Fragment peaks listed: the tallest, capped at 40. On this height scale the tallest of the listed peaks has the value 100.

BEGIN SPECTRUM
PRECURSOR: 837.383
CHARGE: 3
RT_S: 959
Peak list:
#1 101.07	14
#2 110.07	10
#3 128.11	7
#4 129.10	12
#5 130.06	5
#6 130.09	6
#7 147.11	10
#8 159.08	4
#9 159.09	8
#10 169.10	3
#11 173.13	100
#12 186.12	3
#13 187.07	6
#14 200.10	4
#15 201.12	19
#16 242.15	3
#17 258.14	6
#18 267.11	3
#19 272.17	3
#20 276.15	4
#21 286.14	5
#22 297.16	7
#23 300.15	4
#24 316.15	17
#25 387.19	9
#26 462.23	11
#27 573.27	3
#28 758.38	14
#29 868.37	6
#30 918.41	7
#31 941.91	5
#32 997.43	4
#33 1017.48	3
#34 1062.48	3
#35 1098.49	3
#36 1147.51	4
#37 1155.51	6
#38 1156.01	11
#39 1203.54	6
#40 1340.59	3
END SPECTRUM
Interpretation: TVDALQFHEEHGEVC(+57.02)PAQWEK
Conf.: very high
Bond coverage: 13 of 20
Fragment assignments: 173.13 [a2]; 201.12 [b2]; 316.15 [b3]; 758.38 [y6]; 101.07 [immonium Q]; 129.10 [y1-18]; 462.23 [y3]; 1156.01 [y19^2 iso1]; 147.11 [y1]; 110.07 [immonium H]; 387.19 [b4]; 159.09 [immonium W]; 297.16 [internal-PAQ]; 918.41 [y7]; 187.07 [internal-DA]; 130.09 [y1-17]; 1155.51 [y19^2]; 258.14 [y2-18]; 868.37 [y14^2]; 1203.54 [y10]; 941.91 [y15^2]; 286.14 [internal-VDA]; 276.15 [y2]; 159.08 [internal-DA-28]; 300.15 [internal-DAL]; 200.10 [internal-AQ]; 997.43 [y16-17^2]; 1017.48 [y8]; 1062.48 [y17^2]; 267.11 [internal-HE]; 169.10 [internal-PA]; 573.27 [y4-17]; 1340.59 [y11]; 242.15 [internal-LQ]

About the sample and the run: The enzyme used for digestion was trypsin. Fragmentation: HCD; instrument: Q Exactive HF.